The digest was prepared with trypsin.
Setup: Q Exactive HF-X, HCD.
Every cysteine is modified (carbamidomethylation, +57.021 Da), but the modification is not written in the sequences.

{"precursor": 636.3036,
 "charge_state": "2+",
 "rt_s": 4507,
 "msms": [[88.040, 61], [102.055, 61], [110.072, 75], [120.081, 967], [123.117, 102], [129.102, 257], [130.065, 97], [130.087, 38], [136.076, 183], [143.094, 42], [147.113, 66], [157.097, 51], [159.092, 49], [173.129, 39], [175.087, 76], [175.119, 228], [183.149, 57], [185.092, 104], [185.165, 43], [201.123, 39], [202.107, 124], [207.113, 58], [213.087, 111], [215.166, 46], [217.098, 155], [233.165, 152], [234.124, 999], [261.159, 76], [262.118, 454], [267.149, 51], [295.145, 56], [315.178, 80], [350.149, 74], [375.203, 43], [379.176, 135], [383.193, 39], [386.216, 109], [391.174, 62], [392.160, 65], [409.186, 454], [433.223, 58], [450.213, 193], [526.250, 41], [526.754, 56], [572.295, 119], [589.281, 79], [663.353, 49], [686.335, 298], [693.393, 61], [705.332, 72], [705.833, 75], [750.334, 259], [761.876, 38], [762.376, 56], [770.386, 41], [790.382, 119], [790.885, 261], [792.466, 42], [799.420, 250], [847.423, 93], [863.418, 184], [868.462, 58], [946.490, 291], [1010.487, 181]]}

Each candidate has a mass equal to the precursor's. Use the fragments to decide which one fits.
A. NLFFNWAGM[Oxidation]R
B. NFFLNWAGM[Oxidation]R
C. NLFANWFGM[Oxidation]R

Best fit: B

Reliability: near certain, 99%
Ions assigned:
a2 234.124
imm(F) 120.081
b2 262.118
b3 409.186
y6-CH4SO 686.335
y8-CH4SO 946.490
y6 750.334
y7-CH4SO 799.420
y1 175.119
y4 450.213
y7 863.418
y8 1010.487
internal-FL-CO 233.165
y3 379.176
y5-CH4SO 572.295
y4-CH4SO 386.216
y3-CH4SO 315.178
internal-FL 261.159
b3-NH3 392.160
b3-H2O 391.174
internal-FF 295.145
internal-FF-CO 267.149
imm(W) 159.092
internal-FLN 375.203